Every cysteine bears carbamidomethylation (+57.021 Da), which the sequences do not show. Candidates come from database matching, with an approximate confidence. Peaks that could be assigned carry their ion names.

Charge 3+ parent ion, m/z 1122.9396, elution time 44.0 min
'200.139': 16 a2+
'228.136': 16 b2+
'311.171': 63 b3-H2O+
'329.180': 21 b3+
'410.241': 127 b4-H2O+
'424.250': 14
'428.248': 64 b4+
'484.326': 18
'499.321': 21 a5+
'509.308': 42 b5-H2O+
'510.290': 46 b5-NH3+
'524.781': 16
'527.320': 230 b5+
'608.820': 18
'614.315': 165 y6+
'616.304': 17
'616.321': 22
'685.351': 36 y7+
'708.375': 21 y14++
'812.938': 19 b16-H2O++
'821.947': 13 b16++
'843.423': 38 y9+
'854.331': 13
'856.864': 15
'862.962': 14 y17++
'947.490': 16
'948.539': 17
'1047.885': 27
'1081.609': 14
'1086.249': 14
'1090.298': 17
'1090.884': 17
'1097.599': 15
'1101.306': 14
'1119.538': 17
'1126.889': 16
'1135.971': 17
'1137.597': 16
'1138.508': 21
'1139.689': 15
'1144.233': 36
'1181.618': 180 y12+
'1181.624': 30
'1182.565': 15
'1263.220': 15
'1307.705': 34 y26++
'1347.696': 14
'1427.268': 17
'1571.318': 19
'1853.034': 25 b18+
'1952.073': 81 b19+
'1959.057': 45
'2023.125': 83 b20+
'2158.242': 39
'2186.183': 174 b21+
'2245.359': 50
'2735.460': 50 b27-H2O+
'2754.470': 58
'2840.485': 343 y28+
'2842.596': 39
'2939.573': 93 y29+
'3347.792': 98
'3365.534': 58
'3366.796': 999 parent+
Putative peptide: NITVVPEIETPGHALAPIVAYPQLGTAPPDASK
ID confidence: very likely
Modified residues: none; Mass error: +2.9 ppm; Intensity explained: 77%; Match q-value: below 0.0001; Protein: beta-N-acetylhexosaminidase (CCNA_00456, A0A0H3C3S4); Measured neutral mass: 3365.797 Da

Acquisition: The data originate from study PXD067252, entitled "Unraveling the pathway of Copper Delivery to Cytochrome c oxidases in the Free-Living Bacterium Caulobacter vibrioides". Sample from Caulobacter vibrioides NA1000. Sample details: strain: NA1000; material: whole cells. enzyme=trypsin. For these measurements the instrument was timsTOF Pro.